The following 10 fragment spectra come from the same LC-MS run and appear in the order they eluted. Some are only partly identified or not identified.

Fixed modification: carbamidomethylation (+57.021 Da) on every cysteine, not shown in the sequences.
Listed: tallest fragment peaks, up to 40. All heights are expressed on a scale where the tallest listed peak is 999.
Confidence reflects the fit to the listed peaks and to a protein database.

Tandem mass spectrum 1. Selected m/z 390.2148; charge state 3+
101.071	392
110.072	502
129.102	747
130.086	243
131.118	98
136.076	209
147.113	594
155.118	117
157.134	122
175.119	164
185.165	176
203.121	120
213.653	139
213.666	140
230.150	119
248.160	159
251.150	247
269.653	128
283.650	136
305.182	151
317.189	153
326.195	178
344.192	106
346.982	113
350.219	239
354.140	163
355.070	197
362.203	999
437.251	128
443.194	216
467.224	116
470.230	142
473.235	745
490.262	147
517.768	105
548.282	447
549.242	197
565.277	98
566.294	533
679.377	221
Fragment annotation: 101.071 = Q immonium; 110.072 = H immonium; 129.102 = y1-H2O; 130.086 = y1-NH3; 147.113 = y1; 185.165 = a2; 230.150 = y2-H2O; 248.160 = y2; 251.150 = internal-IH; 283.650 = b5++; 305.182 = y3; 344.192 = y4-H2O; 350.219 = b3; 354.140 = internal-HSE; 362.203 = y4; 437.251 = b4; 467.224 = internal-IHSE; 470.230 = y9-NH3++; 473.235 = y5-NH3; 490.262 = y5; 548.282 = b5-H2O; 566.294 = b5; 679.377 = b6
Candidate peptides:
  VIHSELQGGTK (firm)
Mass error: -1.9 ppm | Intensity explained: 75%

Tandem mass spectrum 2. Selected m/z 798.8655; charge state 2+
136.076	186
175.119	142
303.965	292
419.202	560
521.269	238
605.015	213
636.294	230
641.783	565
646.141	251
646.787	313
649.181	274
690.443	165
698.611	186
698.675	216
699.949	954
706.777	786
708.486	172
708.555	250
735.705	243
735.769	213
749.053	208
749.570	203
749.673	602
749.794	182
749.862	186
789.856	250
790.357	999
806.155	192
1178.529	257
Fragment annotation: 175.119 = y1; 419.202 = b3; 521.269 = y5; 636.294 = y6; 789.856 = parent-H2O++; 790.357 = parent-NH3++; 1178.529 = y12
Candidate peptides:
  RFDAAGLDDDSTGTR (good)
Mass error: -0.7 ppm | Intensity explained: 28%

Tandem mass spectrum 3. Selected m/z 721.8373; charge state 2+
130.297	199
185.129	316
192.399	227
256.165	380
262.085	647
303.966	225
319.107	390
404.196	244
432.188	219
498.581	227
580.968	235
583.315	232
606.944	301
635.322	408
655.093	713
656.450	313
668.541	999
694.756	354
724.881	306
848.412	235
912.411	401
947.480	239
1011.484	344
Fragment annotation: 262.085 = b2; 319.107 = b3; 404.196 = a4; 432.188 = b4; 848.412 = y8-CH4SO; 912.411 = y8; 947.480 = y9-CH4SO; 1011.484 = y9
Candidate peptides:
  M[+15.9949]NGLVTGSPEM[+15.9949]FK (good)
Mass error: +1.3 ppm | Intensity explained: 33%

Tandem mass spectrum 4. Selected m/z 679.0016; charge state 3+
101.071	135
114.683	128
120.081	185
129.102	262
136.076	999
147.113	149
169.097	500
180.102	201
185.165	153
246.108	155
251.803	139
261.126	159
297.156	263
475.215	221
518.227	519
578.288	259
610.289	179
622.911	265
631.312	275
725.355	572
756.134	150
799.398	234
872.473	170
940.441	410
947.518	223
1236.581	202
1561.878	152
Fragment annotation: 101.071 = Q immonium; 120.081 = F immonium; 169.097 = internal-PA; 246.108 = internal-SAS; 261.126 = b2; 297.156 = internal-PAQ; 518.227 = b4; 578.288 = y6; 610.289 = y12-NH3++; 631.312 = b5; 725.355 = y7; 799.398 = b7; 940.441 = y9; 1236.581 = y12
Candidate peptides:
  IM[+15.9949]EQIPAPAQNTFSASSAR (good)
Mass error: -0.5 ppm | Intensity explained: 56%

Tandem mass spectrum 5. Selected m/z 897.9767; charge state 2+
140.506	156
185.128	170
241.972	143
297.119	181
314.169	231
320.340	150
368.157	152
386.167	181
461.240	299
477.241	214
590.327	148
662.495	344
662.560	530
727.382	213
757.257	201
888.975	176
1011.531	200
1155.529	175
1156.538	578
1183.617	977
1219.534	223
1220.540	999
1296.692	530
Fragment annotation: 185.128 = internal-AL; 297.119 = b3-H2O; 368.157 = b4-H2O; 386.167 = b4; 477.241 = y4; 590.327 = y5; 727.382 = y6; 888.975 = parent-H2O++; 1011.531 = y9; 1183.617 = y11; 1296.692 = y12
Candidate peptides:
  ENAALLTANGLHLSQSR (good)
Mass error: +0.2 ppm | Intensity explained: 44%

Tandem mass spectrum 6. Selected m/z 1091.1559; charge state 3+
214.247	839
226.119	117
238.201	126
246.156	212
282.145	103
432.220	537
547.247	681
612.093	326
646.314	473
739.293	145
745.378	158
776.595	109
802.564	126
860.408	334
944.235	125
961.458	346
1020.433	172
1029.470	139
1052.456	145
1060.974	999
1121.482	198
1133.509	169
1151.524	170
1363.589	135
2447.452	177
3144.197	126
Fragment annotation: 226.119 = internal-PQ; 246.156 = y2; 432.220 = y4; 547.247 = y5; 646.314 = y6; 739.293 = b6; 745.378 = y7; 860.408 = y8; 961.458 = y9; 1020.433 = b9-H2O; 1052.456 = y19-NH3++; 1060.974 = y19++; 1121.482 = y10; 1133.509 = b10-H2O; 1151.524 = b10; 1363.589 = y12
Candidate peptides:
  YALDEM[+15.9949]PTTLPQGTINM[+15.9949]NQCTDVVDGEAR (good)
Mass error: -0.6 ppm | Intensity explained: 69%

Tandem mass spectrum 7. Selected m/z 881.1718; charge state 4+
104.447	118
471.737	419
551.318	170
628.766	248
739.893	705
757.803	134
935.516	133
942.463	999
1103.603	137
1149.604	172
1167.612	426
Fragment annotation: 471.737 = y8++; 551.318 = b6; 942.463 = y8; 1103.603 = b12-CH4SO; 1149.604 = b12-H2O; 1167.612 = b12
Candidate peptides:
  GPSPLVTM[+15.9949]TPAVPAVTPVDEESSDGEPDQEAVQR (tentative)

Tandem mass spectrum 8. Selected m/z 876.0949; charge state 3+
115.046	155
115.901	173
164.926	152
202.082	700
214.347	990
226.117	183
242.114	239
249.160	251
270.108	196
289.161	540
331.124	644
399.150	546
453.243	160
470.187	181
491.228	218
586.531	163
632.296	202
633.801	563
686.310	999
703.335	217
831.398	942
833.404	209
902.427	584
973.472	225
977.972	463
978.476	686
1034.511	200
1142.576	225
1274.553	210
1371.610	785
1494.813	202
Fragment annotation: 226.117 = internal-PGA; 249.160 = a2; 270.108 = internal-PGD; 289.161 = y2; 399.150 = internal-PGDE; 453.243 = internal-PGANL; 470.187 = internal-PGDEA; 632.296 = y5; 686.310 = y14++; 703.335 = y6; 831.398 = y8; 902.427 = y9; 973.472 = y10; 1142.576 = b12; 1274.553 = y13; 1371.610 = y14
Candidate peptides:
  YIPGANLGTSPALPGDEAAGAADLDNR (good)
Mass error: -1.6 ppm | Intensity explained: 53%

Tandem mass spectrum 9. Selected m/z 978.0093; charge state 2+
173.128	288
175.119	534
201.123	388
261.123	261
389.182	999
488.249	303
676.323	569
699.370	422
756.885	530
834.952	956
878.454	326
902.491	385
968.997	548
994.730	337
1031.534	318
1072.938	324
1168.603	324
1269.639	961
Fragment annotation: 173.128 = a2; 175.119 = y1; 201.123 = b2; 676.323 = y6; 699.370 = y12++; 756.885 = y13++; 902.491 = y8; 968.997 = parent-H2O++; 1031.534 = y9; 1168.603 = y10; 1269.639 = y11
Candidate peptides:
  SLLEDKTHEILGSLEDR (firm)
Mass error: +1.7 ppm | Intensity explained: 60%

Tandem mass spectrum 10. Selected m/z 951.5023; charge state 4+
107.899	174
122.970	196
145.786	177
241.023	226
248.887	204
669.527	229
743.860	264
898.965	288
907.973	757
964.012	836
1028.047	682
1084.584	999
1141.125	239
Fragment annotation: 898.965 = y15-NH3++; 964.012 = y16++; 1028.047 = y17++; 1084.584 = y18++; 1141.125 = y19++
Candidate peptides:
  ETIIAHQPTDVESTLLQLQEQNTAIREELNQLK (tentative)

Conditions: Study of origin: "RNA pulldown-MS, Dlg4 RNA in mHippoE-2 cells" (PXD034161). The sample originates from Mus musculus. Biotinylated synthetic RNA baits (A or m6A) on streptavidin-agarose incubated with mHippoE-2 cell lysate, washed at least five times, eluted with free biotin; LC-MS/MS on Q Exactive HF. Experimental condition: strain: mHippoE-2; material: hippocampal cell line lysate; extract: RNA pulldown, streptavidin-agarose, biotin elution. Proteins were digested with trypsin. The mass spectrometer used for acquisition was Q Exactive HF.